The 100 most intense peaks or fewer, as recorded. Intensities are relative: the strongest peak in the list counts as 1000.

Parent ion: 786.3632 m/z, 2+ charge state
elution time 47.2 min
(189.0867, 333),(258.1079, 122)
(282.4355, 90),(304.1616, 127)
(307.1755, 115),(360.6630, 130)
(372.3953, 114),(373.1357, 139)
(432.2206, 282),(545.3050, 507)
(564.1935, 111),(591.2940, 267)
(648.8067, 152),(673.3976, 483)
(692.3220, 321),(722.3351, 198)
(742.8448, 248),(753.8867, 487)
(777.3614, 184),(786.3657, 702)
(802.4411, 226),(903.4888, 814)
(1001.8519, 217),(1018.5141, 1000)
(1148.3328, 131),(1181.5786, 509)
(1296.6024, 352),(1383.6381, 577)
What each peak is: 304.1616: y2, 432.2206: y3, 545.3050: y4, 673.3976: y5, 802.4411: y6, 903.4888: y7, 1018.5141: y8, 1181.5786: y9, 591.2940: y9^2+, 1296.6024: y10, 648.8067: y10^2+, 1383.6381: y11, 692.3220: y11^2+, 742.8448: y12^2+, 189.0867: b2, 258.1079: b3-H2O, 373.1357: b4-H2O, 777.3614: parent-H2O^2+, 786.3657: parent^2+
Likeliest peptide: STSDYDTEKLQER (high)
PTMs: none; Share of listed intensity explained: 82%; Bonds covered: 11 of 12; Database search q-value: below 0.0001; Protein match: Chaperonin GroEL (groEL, Q8KF02); Taxon: Chlorobaculum tepidum; Residues whose order the peaks leave open: E12-R13

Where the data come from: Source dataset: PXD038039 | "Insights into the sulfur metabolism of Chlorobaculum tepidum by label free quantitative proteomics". The biological material was derived from Chlorobaculum tepidum TLS. The sample: material: whole cell lysate; time: 40 hours post incubation. Proteolysis: trypsin. The peptide ions were fragmented by HCD.